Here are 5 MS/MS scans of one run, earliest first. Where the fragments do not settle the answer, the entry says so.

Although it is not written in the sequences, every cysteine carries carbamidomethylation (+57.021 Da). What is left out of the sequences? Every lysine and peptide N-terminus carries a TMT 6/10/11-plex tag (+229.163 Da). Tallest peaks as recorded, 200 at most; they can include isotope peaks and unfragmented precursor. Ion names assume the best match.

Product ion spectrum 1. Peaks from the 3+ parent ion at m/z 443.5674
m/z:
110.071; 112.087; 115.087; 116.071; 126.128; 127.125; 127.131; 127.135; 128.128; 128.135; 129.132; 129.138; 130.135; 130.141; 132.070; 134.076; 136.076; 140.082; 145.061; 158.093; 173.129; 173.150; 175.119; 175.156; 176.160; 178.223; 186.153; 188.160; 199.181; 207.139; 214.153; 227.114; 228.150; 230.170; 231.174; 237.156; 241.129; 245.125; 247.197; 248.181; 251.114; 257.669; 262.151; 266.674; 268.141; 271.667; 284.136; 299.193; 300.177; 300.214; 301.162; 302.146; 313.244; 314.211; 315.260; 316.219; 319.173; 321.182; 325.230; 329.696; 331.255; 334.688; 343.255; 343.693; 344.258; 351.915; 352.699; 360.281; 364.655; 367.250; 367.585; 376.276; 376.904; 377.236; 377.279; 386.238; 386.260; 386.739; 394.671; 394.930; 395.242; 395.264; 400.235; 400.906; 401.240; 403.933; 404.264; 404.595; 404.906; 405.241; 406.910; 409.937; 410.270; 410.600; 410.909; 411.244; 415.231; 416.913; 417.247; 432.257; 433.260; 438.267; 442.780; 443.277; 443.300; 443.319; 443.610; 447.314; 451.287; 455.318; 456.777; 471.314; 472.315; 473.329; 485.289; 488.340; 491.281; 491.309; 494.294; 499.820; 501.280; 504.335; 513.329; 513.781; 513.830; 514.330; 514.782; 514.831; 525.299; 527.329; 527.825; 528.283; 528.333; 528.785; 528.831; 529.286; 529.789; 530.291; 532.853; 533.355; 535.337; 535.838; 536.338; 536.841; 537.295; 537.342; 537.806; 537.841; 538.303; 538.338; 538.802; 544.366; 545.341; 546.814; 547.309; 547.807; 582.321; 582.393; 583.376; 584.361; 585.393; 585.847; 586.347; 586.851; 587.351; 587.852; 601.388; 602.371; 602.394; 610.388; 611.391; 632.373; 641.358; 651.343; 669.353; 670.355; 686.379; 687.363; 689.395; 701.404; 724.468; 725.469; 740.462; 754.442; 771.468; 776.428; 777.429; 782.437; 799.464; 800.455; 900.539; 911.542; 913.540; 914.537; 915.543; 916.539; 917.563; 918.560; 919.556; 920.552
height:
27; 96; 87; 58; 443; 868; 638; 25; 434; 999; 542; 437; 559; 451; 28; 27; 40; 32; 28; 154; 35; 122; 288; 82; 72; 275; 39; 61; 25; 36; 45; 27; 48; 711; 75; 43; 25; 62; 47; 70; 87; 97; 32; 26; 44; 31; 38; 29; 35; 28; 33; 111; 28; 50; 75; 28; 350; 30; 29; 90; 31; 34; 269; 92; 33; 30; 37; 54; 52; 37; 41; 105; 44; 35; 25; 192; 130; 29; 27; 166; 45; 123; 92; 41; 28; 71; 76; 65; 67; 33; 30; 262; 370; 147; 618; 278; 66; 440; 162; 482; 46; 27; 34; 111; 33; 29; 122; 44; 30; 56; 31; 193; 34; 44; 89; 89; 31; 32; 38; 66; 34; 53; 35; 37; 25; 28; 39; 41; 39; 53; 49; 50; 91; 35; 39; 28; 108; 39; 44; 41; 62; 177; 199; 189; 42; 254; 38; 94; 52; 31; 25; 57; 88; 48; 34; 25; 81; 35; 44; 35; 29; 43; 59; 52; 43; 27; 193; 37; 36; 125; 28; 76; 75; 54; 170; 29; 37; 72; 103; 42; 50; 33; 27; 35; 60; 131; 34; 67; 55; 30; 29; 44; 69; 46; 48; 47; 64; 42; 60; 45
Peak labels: imm R-NH3 at 112.087, tag reporter at 126.128, tag reporter at 127.125, tag reporter at 127.131, tag reporter at 127.135, tag reporter at 128.128, tag reporter at 128.135, tag reporter at 129.132, tag reporter at 129.138, tag reporter at 130.135, tag reporter at 130.141, y_1-NH3 at 158.093, y_1 at 175.119, b_2-H3PO4²⁺ at 228.150, intact tag at 230.170, intact tag+i at 231.174, y_2-NH3 at 245.125, y_2 at 262.151, b_3-H3PO4²⁺ at 271.667, b_4-H3PO4²⁺ at 300.177, y_3-H2O at 301.162, y_3-NH3 at 302.146, y_3 at 319.173, b_5-H3PO4²⁺ at 343.693, b_6-H3PO4²⁺ at 400.235, p-H3PO4³⁺ at 410.909, p-H3PO4³⁺+i at 411.244, y_4-NH3 at 415.231, y_4 at 432.257, y_4+i at 433.260, b_7-H3PO4²⁺ at 456.777, b_8-H3PO4²⁺ at 485.289, y_5-H2O at 527.329, y_5 at 545.341, y_6 at 632.373, b_5-H3PO4 at 686.379, y_7 at 689.395, y_8 at 776.428, y_8+i at 777.429, b_6-H3PO4 at 799.464
Sequences that fit:
  S[Phospho]RSGSIIGSR (strong, 95%)
PTMs: phosphorylation on S1
Calculated mass: 1327.6812 Da
Intensity explained: 48%
Backbone bonds with an ion: 8 of 9
Neutral mass: 1327.680 Da

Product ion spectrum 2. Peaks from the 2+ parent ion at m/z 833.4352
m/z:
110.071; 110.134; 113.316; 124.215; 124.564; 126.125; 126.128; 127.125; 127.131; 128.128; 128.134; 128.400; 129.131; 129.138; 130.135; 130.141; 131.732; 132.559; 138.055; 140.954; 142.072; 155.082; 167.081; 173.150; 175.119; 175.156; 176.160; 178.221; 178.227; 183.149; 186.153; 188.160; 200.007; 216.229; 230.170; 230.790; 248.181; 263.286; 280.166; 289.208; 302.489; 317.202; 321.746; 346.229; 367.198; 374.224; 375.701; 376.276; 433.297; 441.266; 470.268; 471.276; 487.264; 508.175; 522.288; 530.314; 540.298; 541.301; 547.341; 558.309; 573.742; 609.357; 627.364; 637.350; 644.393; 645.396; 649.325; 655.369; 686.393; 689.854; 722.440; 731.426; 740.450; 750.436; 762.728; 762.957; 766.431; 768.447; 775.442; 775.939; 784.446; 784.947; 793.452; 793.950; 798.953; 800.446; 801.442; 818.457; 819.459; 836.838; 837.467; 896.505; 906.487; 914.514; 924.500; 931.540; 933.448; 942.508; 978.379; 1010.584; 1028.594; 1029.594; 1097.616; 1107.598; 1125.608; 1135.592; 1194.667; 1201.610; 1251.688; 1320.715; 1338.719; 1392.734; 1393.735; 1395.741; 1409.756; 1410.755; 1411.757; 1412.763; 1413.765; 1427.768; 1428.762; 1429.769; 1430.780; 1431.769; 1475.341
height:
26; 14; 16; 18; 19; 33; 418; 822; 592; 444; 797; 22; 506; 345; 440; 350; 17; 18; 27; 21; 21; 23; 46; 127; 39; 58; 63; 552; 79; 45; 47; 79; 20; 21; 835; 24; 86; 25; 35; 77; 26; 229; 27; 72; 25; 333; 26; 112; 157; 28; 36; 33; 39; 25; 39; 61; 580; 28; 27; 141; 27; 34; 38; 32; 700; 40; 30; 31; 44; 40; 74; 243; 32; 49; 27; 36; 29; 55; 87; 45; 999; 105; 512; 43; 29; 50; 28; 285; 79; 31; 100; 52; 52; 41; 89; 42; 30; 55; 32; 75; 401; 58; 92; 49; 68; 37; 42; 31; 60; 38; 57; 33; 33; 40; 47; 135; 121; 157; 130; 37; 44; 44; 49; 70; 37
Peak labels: tag reporter at 126.125, tag reporter at 126.128, tag reporter at 127.125, tag reporter at 127.131, tag reporter at 128.128, tag reporter at 128.134, tag reporter at 129.131, tag reporter at 129.138, tag reporter at 130.135, tag reporter at 130.141, internal-GP at 155.082, intact tag at 230.170, a_1 at 289.208, b_1 at 317.202, a_2 at 346.229, b_2 at 374.224, y_1 at 376.276, y_2 at 433.297, y_3-NH3 at 530.314, b_4-H3PO4 at 540.298, b_4-H3PO4+i at 541.301, y_3 at 547.341, y_4-NH3 at 627.364, b_5-H3PO4 at 637.350, y_4 at 644.393, y_4+i at 645.396, y_5 at 731.426, b_6-H3PO4 at 750.436, p-H3PO4²⁺ at 784.446, p-H3PO4²⁺+i at 784.947, y_6-H2O at 800.446, y_6-H2O+i at 801.442, y_6 at 818.457, y_6+i at 819.459, b_7-H3PO4 at 837.467, y_7-NH3 at 914.514, b_8-H3PO4 at 924.500, y_7 at 931.540, y_8-H2O at 1010.584, y_8 at 1028.594, y_8+i at 1029.594, y_9-H3PO4 at 1097.616, b_10-H3PO4 at 1135.592, y_10-H3PO4 at 1194.667, y_11-H3PO4 at 1251.688
Sequences that fit:
  SGPS[Phospho]PLSSPNGK (very strong, 98%)
PTMs: phosphorylation on S4
Calculated mass: 1664.8540 Da
Intensity explained: 70%
Backbone bonds with an ion: 10 of 11
Neutral mass: 1664.856 Da

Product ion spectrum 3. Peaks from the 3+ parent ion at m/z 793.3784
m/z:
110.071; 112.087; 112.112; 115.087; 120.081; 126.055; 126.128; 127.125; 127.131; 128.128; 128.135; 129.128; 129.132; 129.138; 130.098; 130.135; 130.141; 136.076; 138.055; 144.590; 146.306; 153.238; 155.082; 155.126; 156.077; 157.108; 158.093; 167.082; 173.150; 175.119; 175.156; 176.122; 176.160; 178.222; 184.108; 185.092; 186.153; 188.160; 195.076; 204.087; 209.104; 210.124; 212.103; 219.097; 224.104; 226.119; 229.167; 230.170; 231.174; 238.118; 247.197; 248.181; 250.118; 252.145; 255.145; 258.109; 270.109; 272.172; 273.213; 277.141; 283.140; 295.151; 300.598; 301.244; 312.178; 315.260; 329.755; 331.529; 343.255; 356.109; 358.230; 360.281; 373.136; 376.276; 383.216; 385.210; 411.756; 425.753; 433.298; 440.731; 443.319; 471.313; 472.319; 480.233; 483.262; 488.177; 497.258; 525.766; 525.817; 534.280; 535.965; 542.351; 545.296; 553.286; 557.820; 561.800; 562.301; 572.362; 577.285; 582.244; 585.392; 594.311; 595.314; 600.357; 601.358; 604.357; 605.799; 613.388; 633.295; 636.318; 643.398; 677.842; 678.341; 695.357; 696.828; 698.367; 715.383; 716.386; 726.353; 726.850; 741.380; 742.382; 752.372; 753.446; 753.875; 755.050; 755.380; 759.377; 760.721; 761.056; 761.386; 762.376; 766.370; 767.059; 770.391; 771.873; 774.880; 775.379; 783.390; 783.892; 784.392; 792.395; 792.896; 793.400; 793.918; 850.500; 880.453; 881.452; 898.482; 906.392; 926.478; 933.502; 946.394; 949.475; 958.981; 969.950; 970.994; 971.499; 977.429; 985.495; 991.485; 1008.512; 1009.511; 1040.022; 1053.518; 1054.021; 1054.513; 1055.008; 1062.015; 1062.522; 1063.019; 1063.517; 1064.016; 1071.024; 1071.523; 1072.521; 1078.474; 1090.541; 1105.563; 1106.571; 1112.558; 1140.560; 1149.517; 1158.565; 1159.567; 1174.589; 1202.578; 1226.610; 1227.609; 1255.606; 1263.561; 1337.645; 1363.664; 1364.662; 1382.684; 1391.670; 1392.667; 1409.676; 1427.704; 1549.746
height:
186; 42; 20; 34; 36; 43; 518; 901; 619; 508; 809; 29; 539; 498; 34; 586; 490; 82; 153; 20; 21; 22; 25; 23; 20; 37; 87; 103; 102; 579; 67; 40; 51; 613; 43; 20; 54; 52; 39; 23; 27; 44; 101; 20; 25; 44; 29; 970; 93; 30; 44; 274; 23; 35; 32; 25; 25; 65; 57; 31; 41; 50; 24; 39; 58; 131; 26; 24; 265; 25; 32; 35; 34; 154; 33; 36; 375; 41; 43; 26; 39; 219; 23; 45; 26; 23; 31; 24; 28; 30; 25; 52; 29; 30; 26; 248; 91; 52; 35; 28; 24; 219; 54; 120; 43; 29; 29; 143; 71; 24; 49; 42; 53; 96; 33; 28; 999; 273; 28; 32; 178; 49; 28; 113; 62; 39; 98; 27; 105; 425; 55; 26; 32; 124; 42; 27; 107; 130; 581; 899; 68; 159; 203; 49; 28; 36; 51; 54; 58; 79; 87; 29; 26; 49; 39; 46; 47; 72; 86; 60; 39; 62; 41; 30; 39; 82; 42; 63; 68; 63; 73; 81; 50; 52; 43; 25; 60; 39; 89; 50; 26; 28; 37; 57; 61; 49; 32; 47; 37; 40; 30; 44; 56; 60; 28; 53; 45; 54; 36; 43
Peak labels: imm H at 110.071, imm R-NH3 at 112.087, imm F at 120.081, tag reporter at 126.128, tag reporter at 127.125, tag reporter at 127.131, tag reporter at 128.128, tag reporter at 128.135, tag reporter at 129.128, tag reporter at 129.132, tag reporter at 129.138, tag reporter at 130.135, tag reporter at 130.141, imm Y at 136.076, y_1-H2O at 157.108, y_1-NH3 at 158.093, y_1 at 175.119, y_1+i at 176.122, intact tag at 230.170, intact tag+i at 231.174, internal-PNA at 283.140, y_2-NH3 at 295.151, y_2 at 312.178, a_1 at 315.260, b_1 at 343.255, internal-QED at 373.136, y_3 at 383.216, y_7-NH3²⁺ at 440.731, a_2 at 443.319, b_2 at 471.313, b_2+i at 472.319, y_4-NH3 at 480.233, y_4 at 497.258, y_9-NH3²⁺ at 553.286, y_9²⁺ at 561.800, y_9²⁺+i at 562.301, a_3 at 572.362, y_5-NH3 at 577.285, y_5 at 594.311, y_5+i at 595.314, b_3 at 600.357, b_3+i at 601.358, y_11-H3PO4²⁺ at 677.842, y_11-H3PO4²⁺+i at 678.341, b_4 at 715.383, b_4+i at 716.386, y_6 at 741.380, y_6+i at 742.382, p-H3PO4³⁺ at 760.721, b_11-H3PO4²⁺ at 770.391, y_13-H3PO4²⁺ at 783.390, y_13-H3PO4²⁺+i at 783.892, y_13-H3PO4²⁺+2i at 784.392, y_7-NH3 at 880.453, y_7-NH3+i at 881.452, a_6 at 898.482, b_6 at 926.478, b_14-H3PO4²⁺ at 949.475, y_8-NH3 at 1008.512, y_8-NH3+i at 1009.511, b_16-H3PO4²⁺ at 1053.518, b_16-H3PO4²⁺+i at 1054.021, y_9-NH3 at 1105.563, y_9-NH3+i at 1106.571, b_8-H3PO4 at 1158.565, b_8-H3PO4+i at 1159.567, b_9-H3PO4 at 1255.606
Sequences that fit:
  LQEDPNYS[Phospho]PQRFPNAHR (very strong, 99%)
PTMs: phosphorylation on S8
Calculated mass: 2377.1167 Da
Intensity explained: 63%
Backbone bonds with an ion: 12 of 16
Neutral mass: 2377.113 Da

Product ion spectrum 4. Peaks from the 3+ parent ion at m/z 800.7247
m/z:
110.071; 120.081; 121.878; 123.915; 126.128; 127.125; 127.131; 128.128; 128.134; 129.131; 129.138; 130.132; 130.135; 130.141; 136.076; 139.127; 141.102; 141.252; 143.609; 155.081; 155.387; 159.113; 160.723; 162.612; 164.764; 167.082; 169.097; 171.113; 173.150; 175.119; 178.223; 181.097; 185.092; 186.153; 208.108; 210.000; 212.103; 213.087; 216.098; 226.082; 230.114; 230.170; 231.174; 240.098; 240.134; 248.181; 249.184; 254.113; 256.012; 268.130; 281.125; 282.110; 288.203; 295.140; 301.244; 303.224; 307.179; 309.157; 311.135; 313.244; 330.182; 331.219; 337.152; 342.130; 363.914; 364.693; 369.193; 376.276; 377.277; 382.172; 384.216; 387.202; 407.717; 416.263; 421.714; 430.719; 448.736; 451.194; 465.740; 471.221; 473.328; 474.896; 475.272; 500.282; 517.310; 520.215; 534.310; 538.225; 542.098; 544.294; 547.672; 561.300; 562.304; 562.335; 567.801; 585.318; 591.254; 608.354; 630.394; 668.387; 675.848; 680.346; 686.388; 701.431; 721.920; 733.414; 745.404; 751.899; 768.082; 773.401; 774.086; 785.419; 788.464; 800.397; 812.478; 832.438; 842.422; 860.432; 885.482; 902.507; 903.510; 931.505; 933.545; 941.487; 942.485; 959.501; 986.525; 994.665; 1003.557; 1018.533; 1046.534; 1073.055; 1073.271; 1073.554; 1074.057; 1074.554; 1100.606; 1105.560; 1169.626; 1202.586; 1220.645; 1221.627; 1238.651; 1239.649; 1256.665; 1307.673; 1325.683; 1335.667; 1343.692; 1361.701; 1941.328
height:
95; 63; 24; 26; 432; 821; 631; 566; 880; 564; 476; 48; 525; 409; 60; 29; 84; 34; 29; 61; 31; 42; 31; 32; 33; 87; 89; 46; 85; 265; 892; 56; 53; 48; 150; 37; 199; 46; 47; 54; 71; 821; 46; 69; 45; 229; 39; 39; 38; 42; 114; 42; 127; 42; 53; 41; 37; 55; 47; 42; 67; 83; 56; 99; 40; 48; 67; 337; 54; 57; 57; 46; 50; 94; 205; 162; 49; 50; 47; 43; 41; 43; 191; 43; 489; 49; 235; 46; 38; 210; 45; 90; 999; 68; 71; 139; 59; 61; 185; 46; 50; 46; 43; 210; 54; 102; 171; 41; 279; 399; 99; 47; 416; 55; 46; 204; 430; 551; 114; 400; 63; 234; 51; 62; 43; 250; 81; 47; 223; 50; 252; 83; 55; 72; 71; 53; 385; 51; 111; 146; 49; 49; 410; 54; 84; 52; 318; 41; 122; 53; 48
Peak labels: tag reporter at 126.128, tag reporter at 127.125, tag reporter at 127.131, tag reporter at 128.128, tag reporter at 128.134, tag reporter at 129.131, tag reporter at 129.138, tag reporter at 130.132, tag reporter at 130.135, tag reporter at 130.141, internal-SP-H2O at 167.082, y_1 at 175.119, internal-SP at 185.092, internal-PN at 212.103, internal-TN at 216.098, internal-TQ at 230.114, intact tag at 230.170, intact tag+i at 231.174, y_2 at 288.203, a_1 at 303.224, b_1 at 331.219, y_3 at 416.263, internal-PTNSA at 471.221, b_3 at 475.272, y_4-NH3 at 500.282, y_4 at 517.310, a_4 at 534.310, b_4-H2O at 544.294, b_4 at 562.304, y_11-H3PO4²⁺ at 585.318, y_5 at 630.394, y_6 at 701.431, a_6 at 745.404, b_6 at 773.401, y_7 at 788.464, a_7 at 832.438, b_7-H2O at 842.422, b_7 at 860.432, y_8-NH3 at 885.482, y_8 at 902.507, y_8+i at 903.510, a_8 at 931.505, b_8-H2O at 941.487, b_8-H2O+i at 942.485, b_8 at 959.501, y_9-NH3 at 986.525, y_9 at 1003.557, a_9 at 1018.533, b_9 at 1046.534, y_10 at 1100.606, y_11-H3PO4 at 1169.626, b_11-H3PO4 at 1202.586, y_12-H3PO4 at 1256.665, y_13-H3PO4 at 1343.692
Sequences that fit:
  TGSSPNSVSSS[Phospho]PTNSAITQLR (strong, 95%)
PTMs: phosphorylation on S11
Calculated mass: 2399.1533 Da
Intensity explained: 66%
Backbone bonds with an ion: 17 of 20
Neutral mass: 2399.152 Da

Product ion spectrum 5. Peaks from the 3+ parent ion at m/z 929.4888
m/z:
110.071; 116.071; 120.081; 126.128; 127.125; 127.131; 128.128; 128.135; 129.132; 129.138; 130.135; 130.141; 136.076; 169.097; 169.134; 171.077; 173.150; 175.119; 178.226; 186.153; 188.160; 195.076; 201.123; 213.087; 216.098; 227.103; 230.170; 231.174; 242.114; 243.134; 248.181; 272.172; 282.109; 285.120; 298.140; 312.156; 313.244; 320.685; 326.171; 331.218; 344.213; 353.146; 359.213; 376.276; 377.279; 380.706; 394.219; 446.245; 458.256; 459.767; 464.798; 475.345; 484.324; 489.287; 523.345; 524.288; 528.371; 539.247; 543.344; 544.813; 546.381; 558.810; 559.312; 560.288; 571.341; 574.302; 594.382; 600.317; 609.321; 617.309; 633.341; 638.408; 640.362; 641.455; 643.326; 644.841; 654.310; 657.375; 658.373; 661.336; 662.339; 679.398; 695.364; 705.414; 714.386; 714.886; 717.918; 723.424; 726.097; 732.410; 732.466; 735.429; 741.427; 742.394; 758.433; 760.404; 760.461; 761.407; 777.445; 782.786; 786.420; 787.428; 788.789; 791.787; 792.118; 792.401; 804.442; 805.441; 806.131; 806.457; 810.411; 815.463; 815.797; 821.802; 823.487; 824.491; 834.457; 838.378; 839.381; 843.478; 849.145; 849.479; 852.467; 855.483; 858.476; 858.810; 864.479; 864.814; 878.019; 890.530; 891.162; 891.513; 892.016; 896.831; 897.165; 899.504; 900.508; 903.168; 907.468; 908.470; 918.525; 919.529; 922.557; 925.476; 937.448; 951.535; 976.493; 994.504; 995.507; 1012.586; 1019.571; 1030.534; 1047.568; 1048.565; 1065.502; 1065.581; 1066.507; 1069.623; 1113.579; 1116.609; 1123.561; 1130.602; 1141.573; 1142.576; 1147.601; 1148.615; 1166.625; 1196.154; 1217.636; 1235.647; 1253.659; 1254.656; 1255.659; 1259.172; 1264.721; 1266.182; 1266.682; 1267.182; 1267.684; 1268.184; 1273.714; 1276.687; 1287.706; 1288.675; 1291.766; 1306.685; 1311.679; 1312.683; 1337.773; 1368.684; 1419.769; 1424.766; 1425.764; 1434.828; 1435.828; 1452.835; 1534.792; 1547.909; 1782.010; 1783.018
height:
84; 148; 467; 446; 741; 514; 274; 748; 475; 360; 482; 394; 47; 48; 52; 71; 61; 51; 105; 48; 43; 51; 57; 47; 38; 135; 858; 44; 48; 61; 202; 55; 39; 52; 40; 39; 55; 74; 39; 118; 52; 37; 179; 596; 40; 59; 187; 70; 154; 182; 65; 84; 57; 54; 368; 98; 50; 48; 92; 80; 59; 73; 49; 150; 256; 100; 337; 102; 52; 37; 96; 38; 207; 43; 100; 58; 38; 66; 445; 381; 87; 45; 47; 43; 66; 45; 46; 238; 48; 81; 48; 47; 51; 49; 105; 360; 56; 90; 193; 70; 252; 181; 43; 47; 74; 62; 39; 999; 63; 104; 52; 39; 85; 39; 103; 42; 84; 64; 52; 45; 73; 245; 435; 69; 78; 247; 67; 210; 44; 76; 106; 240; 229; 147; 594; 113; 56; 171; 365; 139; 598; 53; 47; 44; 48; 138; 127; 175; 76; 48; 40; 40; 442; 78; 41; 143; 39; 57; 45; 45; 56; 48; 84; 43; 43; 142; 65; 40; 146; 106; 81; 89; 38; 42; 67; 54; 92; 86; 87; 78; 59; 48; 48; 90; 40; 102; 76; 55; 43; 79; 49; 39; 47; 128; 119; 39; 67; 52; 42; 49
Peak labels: y_1 at 116.071, imm F at 120.081, tag reporter at 126.128, tag reporter at 127.125, tag reporter at 127.131, tag reporter at 128.128, tag reporter at 128.135, tag reporter at 129.132, tag reporter at 129.138, tag reporter at 130.135, tag reporter at 130.141, y_2-H2O at 227.103, intact tag at 230.170, intact tag+i at 231.174, y_3-H2O at 298.140, a_1 at 331.218, b_1 at 359.213, b_2 at 446.245, internal-GLK at 528.371, b_3 at 560.288, a_4 at 633.341, internal-LGLK at 641.455, b_4-H2O at 643.326, y_7-H3PO4 at 654.310, b_4 at 661.336, b_4+i at 662.339, y_12-H3PO4²⁺ at 717.918, a_5 at 732.410, b_5-H2O at 742.394, b_5 at 760.404, b_5+i at 761.407, y_8-H3PO4 at 810.411, b_12²⁺ at 891.513, b_12²⁺+i at 892.016, p-H3PO4³⁺ at 896.831, b_6 at 907.468, b_6+i at 908.470, b_7-H2O at 976.493, b_7 at 994.504, b_7+i at 995.507, a_8 at 1113.579, b_8-H2O at 1123.561, b_8 at 1141.573, b_8+i at 1142.576, b_9 at 1254.656, b_9+i at 1255.659, y_10-H3PO4 at 1264.721, b_10 at 1311.679, b_10+i at 1312.683, b_11 at 1424.766, b_11+i at 1425.764, y_12-H3PO4 at 1434.828, y_12-H3PO4+i at 1435.828, y_13-H3PO4 at 1547.909, b_12 at 1782.010, b_12+i at 1783.018
Sequences that fit:
  ESNTVFSFLGLKPRPAS[Phospho]TAEP (moderate, 65%)
  ESNTVFSFLGLKPRPAST[Phospho]AEP (very weak, 30%)
Neutral mass: 2785.445 Da

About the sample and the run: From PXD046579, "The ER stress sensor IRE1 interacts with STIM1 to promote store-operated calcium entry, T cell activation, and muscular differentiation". The sample comes from Mus musculus. Phosphoproteomic comparison of IRE1 knockout mouse embryonic fibroblasts with knockout cells re-expressing HA-tagged IRE1, grown in 25 mM glucose medium. Biological replicates of both genotypes were TMT-labelled, pooled and analysed in a single multiplexed run after phosphopeptide enrichment. The sample: strain: mouse embryonic fibroblasts; material: cells; medium: 25 mM glucose medium; extract: Fe-NTA phosphopeptide enrichment; mixed genotypes: IRE1 knockout and IRE1 knockout with IRE1-HA re-expression. The protein sample was treated with trypsin for digestion. Acquisition details: instrument Orbitrap Fusion Lumos, fragmentation HCD.